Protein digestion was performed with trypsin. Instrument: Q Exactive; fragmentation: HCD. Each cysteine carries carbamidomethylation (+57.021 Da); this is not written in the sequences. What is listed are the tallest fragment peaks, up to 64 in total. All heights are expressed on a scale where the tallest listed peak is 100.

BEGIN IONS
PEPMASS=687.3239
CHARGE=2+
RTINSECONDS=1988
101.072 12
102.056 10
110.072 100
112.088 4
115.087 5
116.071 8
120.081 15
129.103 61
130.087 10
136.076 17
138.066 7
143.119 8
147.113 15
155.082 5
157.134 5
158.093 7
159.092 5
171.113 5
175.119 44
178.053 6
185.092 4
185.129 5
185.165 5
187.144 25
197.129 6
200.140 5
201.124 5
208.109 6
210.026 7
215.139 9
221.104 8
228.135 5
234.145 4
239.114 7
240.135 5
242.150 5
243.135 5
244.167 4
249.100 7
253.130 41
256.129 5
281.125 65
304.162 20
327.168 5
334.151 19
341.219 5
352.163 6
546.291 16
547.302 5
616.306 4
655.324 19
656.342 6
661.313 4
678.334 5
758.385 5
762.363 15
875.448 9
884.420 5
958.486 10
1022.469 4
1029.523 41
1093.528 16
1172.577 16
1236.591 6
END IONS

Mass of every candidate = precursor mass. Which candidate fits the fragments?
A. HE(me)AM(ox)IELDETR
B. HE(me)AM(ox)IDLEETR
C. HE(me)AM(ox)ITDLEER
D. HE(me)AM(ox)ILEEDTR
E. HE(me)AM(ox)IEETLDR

C fits best.

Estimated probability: 0.90
Explained peaks: 175.119 = y1; 304.162 = y2; 546.291 = y4; 661.313 = y5; 762.363 = y6; 875.448 = y7; 1093.528 = y9; 1236.591 = y10; 281.125 = b2; 352.163 = b3; 158.093 = y1-NH3; 958.486 = y8-CH4SO; 1029.523 = y9-CH4SO; 1172.577 = y10-CH4SO; 334.151 = b3-H2O; 253.130 = a2; 655.324 = parent-CH4SO++; 187.144 = internal IT-CO; 197.129 = internal IT-H2O; 215.139 = internal IT; 243.135 = internal LE; 102.056 = E immonium; 110.072 = H immonium; 112.088 = R-NH3 immonium